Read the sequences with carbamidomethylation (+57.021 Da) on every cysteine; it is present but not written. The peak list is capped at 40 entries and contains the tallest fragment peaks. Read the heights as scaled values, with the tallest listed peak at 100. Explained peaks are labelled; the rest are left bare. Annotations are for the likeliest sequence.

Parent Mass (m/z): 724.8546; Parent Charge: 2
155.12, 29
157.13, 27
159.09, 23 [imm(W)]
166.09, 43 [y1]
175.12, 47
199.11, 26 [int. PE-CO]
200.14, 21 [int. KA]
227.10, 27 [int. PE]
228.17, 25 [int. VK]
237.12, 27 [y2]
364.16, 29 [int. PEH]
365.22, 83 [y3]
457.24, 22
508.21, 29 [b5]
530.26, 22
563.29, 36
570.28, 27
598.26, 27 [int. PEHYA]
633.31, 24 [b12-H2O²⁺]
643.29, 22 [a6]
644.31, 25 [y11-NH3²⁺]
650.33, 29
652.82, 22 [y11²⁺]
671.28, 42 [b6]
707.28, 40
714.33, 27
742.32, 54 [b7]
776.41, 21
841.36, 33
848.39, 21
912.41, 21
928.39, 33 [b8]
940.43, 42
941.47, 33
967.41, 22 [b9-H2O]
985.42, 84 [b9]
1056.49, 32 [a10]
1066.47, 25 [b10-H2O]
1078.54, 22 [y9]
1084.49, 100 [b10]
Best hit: GSPEHYAWGVKAF
Posterior probability: 0.99
Mods: none
Formula: C69H93N17O18
Calculated monoisotopic mass: 1447.6884 Da
Mass error: +4.3 ppm
Backbone bonds with an ion: 10 of 12
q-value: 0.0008
Specificity: one end was not made by the enzyme

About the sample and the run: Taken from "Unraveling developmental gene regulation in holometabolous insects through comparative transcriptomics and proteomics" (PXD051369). Source organism: Bombyx mori. Developmental time course of the silkworm Bombyx mori covering egg, larval, pupal and adult stages, profiled by paired proteomics and 3' RNA-seq from the same whole-animal samples. Five pooled replicates per timepoint were measured by label-free single-shot proteomics to characterise stage-specific protein dynamics and compare them with transcripts and with Drosophila melanogaster. Recorded for this sample: material: whole animal; time: egg, freshly laid (white); stage: egg. Protease: trypsin. Recorded with HCD fragmentation (instrument: Orbitrap Exploris 480).